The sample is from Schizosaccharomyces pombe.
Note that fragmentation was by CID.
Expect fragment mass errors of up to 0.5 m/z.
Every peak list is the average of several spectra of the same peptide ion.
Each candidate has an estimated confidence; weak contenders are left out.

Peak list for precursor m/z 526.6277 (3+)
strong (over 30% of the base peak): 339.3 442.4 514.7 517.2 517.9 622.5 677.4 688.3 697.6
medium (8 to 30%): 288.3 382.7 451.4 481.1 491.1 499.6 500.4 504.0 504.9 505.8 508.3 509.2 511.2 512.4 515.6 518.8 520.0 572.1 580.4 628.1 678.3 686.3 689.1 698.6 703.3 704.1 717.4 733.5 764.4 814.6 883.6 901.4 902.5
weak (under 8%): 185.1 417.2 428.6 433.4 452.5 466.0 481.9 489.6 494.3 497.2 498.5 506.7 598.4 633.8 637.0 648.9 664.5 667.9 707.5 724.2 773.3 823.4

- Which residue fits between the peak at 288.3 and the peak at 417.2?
  A residue mass of 129.0, that of glutamate (E), matches the observed gap of 128.9.

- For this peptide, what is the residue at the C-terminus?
  That is arginine (R).

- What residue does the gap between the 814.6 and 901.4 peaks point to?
  The difference is 86.8, which corresponds to serine (S), residue mass 87.0.

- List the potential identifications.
  ALSKPLGFSPYELR
Chance of being right: 99%

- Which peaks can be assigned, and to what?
  * 288.3 = y2
* 417.2 = y3
* 580.4 = y4
* 677.4 = y5
* 339.3 = y5 2+
* 764.4 = y6
* 382.7 = y6 2+
* 697.6 = y12 2+
* 185.1 = b2
* 814.6 = b8
* 901.4 = b9
* 451.4 = b9 2+
* 442.4 = b9-H2O 2+
* 637.0 = b12-H2O 2+
* 678.3 = y5 M+1
* 902.5 = b9 M+1

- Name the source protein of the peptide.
  Putative ubiquitin thioesterase otu1 (otu1, O13974), residues 150 to 163.